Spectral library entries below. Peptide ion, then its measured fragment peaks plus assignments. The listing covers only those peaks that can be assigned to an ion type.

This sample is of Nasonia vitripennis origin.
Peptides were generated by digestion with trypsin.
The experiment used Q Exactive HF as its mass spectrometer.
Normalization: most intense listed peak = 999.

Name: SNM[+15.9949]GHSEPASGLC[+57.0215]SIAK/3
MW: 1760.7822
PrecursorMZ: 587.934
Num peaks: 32
129.102 911 y1-H2O
130.086 315 y1-NH3
147.112 568 y1
185.056 52 b2-NH3
200.139 54 y2-H2O
201.123 59 y2-NH3
202.082 130 b2
218.150 168 y2
361.153 57 internal LC[+57.0215]S
380.139 109 b7^2
418.265 126 y4
419.661 44 b8-H2O^2
428.665 271 b8^2
464.186 45 b9^2
493.259 105 y10-H2O^2
498.696 45 b10-H2O^2
502.265 158 y10^2
543.195 94 b5
578.297 498 y5
669.823 142 y13-H2O^2
691.375 205 y6
695.277 43 b7-CH4SO
741.260 137 b7-H2O
742.254 139 b7-NH3
748.400 472 y7
759.267 528 b7
817.424 45 y8-H2O
835.433 999 y8
888.451 41 y9-H2O
906.478 263 y9
927.352 93 b9
1003.519 200 y10
Match confidence: almost certain

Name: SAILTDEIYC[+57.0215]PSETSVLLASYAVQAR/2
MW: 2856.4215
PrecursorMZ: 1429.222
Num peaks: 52
215.139 14 internal LT
246.155 39 y2
272.160 123 b3
324.100 12 internal YC[+57.0215]
330.165 18 internal LTD
346.123 29 internal TDE
358.158 27 internal DEI
367.232 19 b4-H2O
374.213 108 y3
385.243 68 b4
443.249 15 internal ILTD
459.207 86 internal LTDE
468.280 44 b5-H2O
473.281 64 y4
486.292 45 b5
544.319 99 y5
583.307 47 b6-H2O
601.319 45 b6
702.365 31 a7
707.383 83 y6
712.349 180 b7-H2O
730.360 251 b7
794.413 237 y7
815.447 32 a8
825.434 98 b8-H2O
843.444 172 b8
848.425 16 y8-NH3
865.450 247 y8
926.468 12 y17^2
978.534 190 y9
988.497 58 b9-H2O
1006.506 73 b9
1091.618 196 y10
1138.541 13 a10
1148.526 33 b10-H2O
1166.533 58 b10
1190.694 47 y11
1277.719 88 y12
1378.768 126 y13
1507.813 39 y14
1594.841 46 y15
1673.868 34 y16-H2O
1691.892 999 y16
1833.907 23 y17-H2O
1834.919 40 y17-H2O iso1
1851.935 477 y17
1996.963 13 y18-H2O
1997.975 20 y18-NH3
2014.985 488 y18
2128.074 97 y19
2372.157 36 y21
2473.190 31 y22
Match confidence: almost certain